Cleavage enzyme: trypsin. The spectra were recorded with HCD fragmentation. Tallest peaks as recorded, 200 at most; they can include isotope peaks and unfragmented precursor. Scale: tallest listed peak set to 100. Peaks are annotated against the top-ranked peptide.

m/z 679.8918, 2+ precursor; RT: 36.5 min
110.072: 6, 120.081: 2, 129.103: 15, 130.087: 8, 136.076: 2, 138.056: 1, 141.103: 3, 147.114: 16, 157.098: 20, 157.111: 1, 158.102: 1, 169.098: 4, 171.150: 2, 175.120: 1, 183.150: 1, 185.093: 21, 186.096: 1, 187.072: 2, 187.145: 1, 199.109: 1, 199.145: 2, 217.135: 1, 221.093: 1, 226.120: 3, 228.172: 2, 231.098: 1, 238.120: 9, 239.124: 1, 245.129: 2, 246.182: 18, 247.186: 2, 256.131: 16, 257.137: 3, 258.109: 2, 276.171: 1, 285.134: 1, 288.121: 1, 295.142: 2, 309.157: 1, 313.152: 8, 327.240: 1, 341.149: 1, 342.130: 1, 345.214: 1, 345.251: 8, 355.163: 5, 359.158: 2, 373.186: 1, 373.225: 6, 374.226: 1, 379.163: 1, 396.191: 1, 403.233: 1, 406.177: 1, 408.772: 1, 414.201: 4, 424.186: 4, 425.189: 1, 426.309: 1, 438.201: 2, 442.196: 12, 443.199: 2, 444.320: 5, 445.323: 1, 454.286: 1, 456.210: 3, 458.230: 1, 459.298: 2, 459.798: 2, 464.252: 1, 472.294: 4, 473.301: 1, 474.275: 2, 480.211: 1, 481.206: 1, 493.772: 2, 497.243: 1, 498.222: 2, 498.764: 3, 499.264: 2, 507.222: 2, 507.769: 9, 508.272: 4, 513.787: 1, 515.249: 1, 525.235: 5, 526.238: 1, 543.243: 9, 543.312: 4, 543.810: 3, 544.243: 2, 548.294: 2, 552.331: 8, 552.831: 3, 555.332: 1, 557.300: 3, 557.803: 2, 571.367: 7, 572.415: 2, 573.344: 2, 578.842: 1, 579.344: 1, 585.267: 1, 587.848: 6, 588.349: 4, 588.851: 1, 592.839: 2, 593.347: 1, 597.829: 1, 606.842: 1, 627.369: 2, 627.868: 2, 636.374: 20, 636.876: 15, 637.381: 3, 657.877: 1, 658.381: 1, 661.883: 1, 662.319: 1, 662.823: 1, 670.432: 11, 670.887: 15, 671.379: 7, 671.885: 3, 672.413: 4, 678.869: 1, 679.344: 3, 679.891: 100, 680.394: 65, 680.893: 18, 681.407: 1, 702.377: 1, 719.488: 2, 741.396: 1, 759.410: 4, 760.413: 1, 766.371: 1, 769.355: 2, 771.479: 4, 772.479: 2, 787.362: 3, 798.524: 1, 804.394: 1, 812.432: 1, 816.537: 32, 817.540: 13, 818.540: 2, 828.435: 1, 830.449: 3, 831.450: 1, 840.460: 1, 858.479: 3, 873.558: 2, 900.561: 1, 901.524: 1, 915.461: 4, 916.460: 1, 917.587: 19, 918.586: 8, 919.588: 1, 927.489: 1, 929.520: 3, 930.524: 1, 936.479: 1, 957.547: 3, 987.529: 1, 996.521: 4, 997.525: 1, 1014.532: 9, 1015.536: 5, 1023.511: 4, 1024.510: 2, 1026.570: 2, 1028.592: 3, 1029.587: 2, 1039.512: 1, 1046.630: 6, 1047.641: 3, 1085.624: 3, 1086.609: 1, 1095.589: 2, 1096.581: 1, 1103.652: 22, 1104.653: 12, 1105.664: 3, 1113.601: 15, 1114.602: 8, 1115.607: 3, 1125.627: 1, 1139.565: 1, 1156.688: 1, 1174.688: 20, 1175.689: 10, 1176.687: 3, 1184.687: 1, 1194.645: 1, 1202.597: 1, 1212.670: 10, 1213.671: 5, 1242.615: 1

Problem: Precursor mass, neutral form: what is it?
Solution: With 1.00728 as the proton mass, (m/z − 1.00728) × 2 = 1357.769 Da.

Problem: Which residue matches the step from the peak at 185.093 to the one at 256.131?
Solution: With a residue mass of 71.037, alanine (A) matches the gap of 71.038.

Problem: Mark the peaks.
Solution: 147.114 [y_1]; 246.182 [y_2]; 345.251 [y_3]; 444.320 [y_4]; 572.415 [y_5]; 719.488 [y_6]; 816.537 [y_7]; 408.772 [y_7++]; 917.587 [y_8]; 459.298 [y_8++]; 1046.630 [y_9]; 1103.652 [y_10]; 552.331 [y_10++]; 1174.688 [y_11]; 587.848 [y_11++]; 636.374 [y_12++]; 185.093 [b_2]; 256.131 [b_3]; 313.152 [b_4]; 442.196 [b_5]; 543.243 [b_6]; 787.362 [b_8]; 915.461 [b_9]; 458.230 [b_9++]; 1014.532 [b_10]; 507.769 [b_10++]; 1113.601 [b_11]; 557.300 [b_11++]; 1212.670 [b_12]; 606.842 [b_12++]; 129.103 [y_1-H2O]; 130.087 [y_1-NH3]; 228.172 [y_2-H2O]; 327.240 [y_3-H2O]; 426.309 [y_4-H2O]; 900.561 [y_8-NH3]; 1156.688 [y_11-H2O]; 578.842 [y_11-H2O++]; 627.369 [y_12-H2O++]; 238.120 [b_3-H2O]; 295.142 [b_4-H2O]; 424.186 [b_5-H2O]; 525.235 [b_6-H2O]; 769.355 [b_8-H2O]; 996.521 [b_10-H2O]; 498.764 [b_10-H2O++]; 1095.589 [b_11-H2O]; 548.294 [b_11-H2O++]; 597.829 [b_12-H2O++]; 157.098 [a_2]; 414.201 [a_5]; 515.249 [a_6]; 670.887 [prec-H2O++]; 671.379 [prec-NH3++]; 679.891 [prec++]; 141.103 [int. PA-CO]; 169.098 [int. PA]; 171.150 [int. VV-CO]; 187.072 [int. GE]; 199.109 [int. TP]; 199.145 [int. VV]; 217.135 [int. PF-CO]; 226.120 [int. PAG]; 231.098 [int. ET]; 245.129 [int. PF]; 258.109 [int. AGE]; 276.171 [int. FK]; 288.121 [int. GET]; 355.163 [int. PAGE]; 359.158 [int. AGET]; 373.225 [int. PFK]; 456.210 [int. PAGET]; 472.294 [int. PFKV]; 474.275 [int. TPFK]; 571.367 [int. PFKVV]; 670.432 [int. PFKVVV]; 120.081 [F immonium]; 158.102 [a_2 isotope]; 186.096 [b_2 isotope]; 239.124 [b_3-H2O isotope]; 247.186 [y_2 isotope]; 257.137 [b_3 isotope]; 374.226 [int. PFK isotope]; 425.189 [b_5-H2O isotope]; 443.199 [b_5 isotope]; 445.323 [y_4 isotope]; 459.798 [y_8++ isotope]; 473.301 [int. PFKV isotope]; 499.264 [b_10-H2O++ isotope]; 508.272 [b_10++ isotope]; 526.238 [b_6-H2O isotope]; 544.243 [b_6 isotope]; 552.831 [y_10++ isotope]; 557.803 [b_11++ isotope]; 579.344 [y_11-H2O++ isotope]; 588.349 [y_11++ isotope]; 588.851 [y_11++ 2nd isotope]; 627.868 [y_12-H2O++ isotope]; 636.876 [y_12++ isotope]; 637.381 [y_12++ 2nd isotope]; 671.885 [prec-NH3++ isotope]; 680.394 [prec++ isotope]; 680.893 [prec++ 2nd isotope]; 817.540 [y_7 isotope]; 818.540 [y_7 2nd isotope]; 916.460 [b_9 isotope]; 918.586 [y_8 isotope]; 919.588 [y_8 2nd isotope]; 997.525 [b_10-H2O isotope]; 1015.536 [b_10 isotope]; 1047.641 [y_9 isotope]; 1104.653 [y_10 isotope]; 1105.664 [y_10 2nd isotope]; 1114.602 [b_11 isotope]; 1115.607 [b_11 2nd isotope]; 1175.689 [y_11 isotope]; 1176.687 [y_11 2nd isotope]; 1213.671 [b_12 isotope]

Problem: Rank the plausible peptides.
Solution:
* SPAGETPFKVVVK | secure